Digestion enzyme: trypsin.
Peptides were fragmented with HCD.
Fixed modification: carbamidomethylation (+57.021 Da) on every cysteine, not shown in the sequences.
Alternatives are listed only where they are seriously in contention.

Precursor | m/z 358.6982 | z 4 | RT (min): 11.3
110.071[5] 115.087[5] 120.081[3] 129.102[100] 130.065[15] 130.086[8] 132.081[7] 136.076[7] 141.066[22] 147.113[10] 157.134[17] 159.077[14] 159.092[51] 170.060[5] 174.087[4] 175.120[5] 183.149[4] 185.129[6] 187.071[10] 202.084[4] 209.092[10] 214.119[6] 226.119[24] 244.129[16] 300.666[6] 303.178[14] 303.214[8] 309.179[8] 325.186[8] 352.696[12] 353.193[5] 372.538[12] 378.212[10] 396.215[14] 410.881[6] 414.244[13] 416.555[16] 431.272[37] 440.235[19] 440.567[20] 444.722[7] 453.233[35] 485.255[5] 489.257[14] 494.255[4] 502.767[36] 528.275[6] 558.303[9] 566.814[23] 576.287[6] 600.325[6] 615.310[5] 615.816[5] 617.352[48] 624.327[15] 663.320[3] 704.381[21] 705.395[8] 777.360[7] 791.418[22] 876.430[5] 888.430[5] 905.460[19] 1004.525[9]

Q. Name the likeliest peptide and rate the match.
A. LADKVNSSWQRK (0.99)

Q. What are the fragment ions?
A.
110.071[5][unknown] 115.087[5][unknown] 120.081[3][unknown] 129.102[100][y(1)-H2O] 130.065[15][unknown] 130.086[8][y(1)-NH3] 132.081[7][unknown] 136.076[7][unknown] 141.066[22][unknown] 147.113[10][y(1)] 157.134[17][a(2)] 159.077[14][AD-CO internal] 159.092[51][immonium W] 170.060[5][unknown] 174.087[4][NS-CO internal] 175.120[5][unknown] 183.149[4][unknown] 185.129[6][b(2)] 187.071[10][AD internal] 202.084[4][NS internal] 209.092[10][unknown] 214.119[6][VN internal] 226.119[24][unknown] 244.129[16][DK internal] 300.666[6][y(4)-NH3++] 303.178[14][unknown] 303.214[8][y(2)] 309.179[8][y(4)++] 325.186[8][unknown] 352.696[12][y(5)++] 353.193[5][unknown] 372.538[12][unknown] 378.212[10][y(9)+++] 396.215[14][y(6)++] 410.881[6][unknown] 414.244[13][y(3)-NH3] 416.555[16][y(10)+++] 431.272[37][y(3)] 440.235[19][y(11)+++] 440.567[20][y(11)+++ 13C] 444.722[7][y(7)-NH3++] 453.233[35][y(7)++] 485.255[5][unknown] 489.257[14][unknown] 494.255[4][y(8)-NH3++] 502.767[36][y(8)++] 528.275[6][unknown] 558.303[9][y(9)-NH3++] 566.814[23][y(9)++] 576.287[6][unknown] 600.325[6][y(4)-NH3] 615.310[5][unknown] 615.816[5][y(10)-NH3++] 617.352[48][y(4)] 624.327[15][y(10)++] 663.320[3][unknown] 704.381[21][y(5)] 705.395[8][unknown] 777.360[7][unknown] 791.418[22][y(6)] 876.430[5][unknown] 888.430[5][y(7)-NH3] 905.460[19][y(7)] 1004.525[9][y(8)]

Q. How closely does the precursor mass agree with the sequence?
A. Calculation gives m/z 358.6980, hence an error of +0.5 ppm.

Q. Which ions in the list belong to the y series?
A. y1, y2, y3, y4, y5, y6, y7, y8, y9, y10 and y11.

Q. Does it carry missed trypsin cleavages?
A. No cut occurred after K4 and R11, so the count is 2.